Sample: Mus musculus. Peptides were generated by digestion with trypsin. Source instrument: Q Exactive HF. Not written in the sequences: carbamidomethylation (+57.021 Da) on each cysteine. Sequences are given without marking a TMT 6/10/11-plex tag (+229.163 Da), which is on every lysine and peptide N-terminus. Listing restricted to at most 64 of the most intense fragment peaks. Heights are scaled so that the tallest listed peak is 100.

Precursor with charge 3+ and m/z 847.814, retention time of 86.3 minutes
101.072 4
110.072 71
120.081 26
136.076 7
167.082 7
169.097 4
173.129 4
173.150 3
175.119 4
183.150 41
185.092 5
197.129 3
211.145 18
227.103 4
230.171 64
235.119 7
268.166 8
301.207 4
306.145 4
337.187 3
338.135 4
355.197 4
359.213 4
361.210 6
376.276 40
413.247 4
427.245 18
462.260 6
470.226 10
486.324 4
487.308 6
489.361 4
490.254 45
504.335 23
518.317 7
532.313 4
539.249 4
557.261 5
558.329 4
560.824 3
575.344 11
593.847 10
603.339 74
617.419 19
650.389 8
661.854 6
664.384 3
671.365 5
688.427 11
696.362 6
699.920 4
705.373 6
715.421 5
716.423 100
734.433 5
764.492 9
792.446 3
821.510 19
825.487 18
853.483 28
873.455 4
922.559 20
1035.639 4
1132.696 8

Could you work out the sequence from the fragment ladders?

With m/z 847.814 and charge 3+, the precursor has a neutral mass of 2540.420 Da.

Reading the y ions from the C-terminus, with water plus a proton (19.018) as the start:
y1 376.276: +357.258 = K(+229.16)
y2 504.335: +128.059 = Q
y3 617.419: +113.084 = L/I
y4 764.492: +147.073 = F
y5 821.510: +57.018 = G
y6 922.559: +101.049 = T
y7 1035.639: +113.080 = L/I
y8 1132.696: +97.057 = P
Beyond the last y ion, up to the whole peptide (MH+): 1408.73 = a stretch of undetermined residues

The b ions, taken from the N-terminus, build up from a proton (1.007):
b1 361.210: +360.203 = M with the terminal +229.16
b2 490.254: +129.044 = E
b3 603.339: +113.085 = L/I
b4 716.423: +113.084 = L/I
b5 853.483: +137.060 = H

Joining the ladders at b 853.483 and y 1132.696: 556.26 = a stretch of undetermined residues

These steps get as far as MELLH(556.26 Da)PLTGFLQK, leaving the gaps open. Each L may be isoleucine.

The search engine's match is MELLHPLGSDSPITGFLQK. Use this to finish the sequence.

556.26: PLGSDS, 556.249 by calculation
Peptide mass: 2540.408 Da (calculated).

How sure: secure, 99%
Annotation:
mz,ion
101.072,imm(Q)
110.072,imm(H)
120.081,imm(F)
167.082,int. SP-H2O
183.150,int. PL-CO
185.092,int. SP
211.145,int. PL
230.171,tag ion
235.119,int. HP
268.166,int. PLG
306.145,int. TGF
355.197,int. PLGS
361.210,b1
376.276,y1
427.245,b5²⁺
462.260,a2
470.226,int. PLGSD
486.324,y2-H2O
487.308,y2-NH3
490.254,b2
504.335,y2
532.313,b7²⁺
557.261,int. PLGSDS
560.824,b8²⁺
575.344,a3
603.339,b3
617.419,y3
661.854,b10²⁺
688.427,a4
696.362,b11-H2O²⁺
705.373,b11²⁺
716.423,b4
764.492,y4
821.510,y5
825.487,a5
853.483,b5
922.559,y6
1035.639,y7
1132.696,y8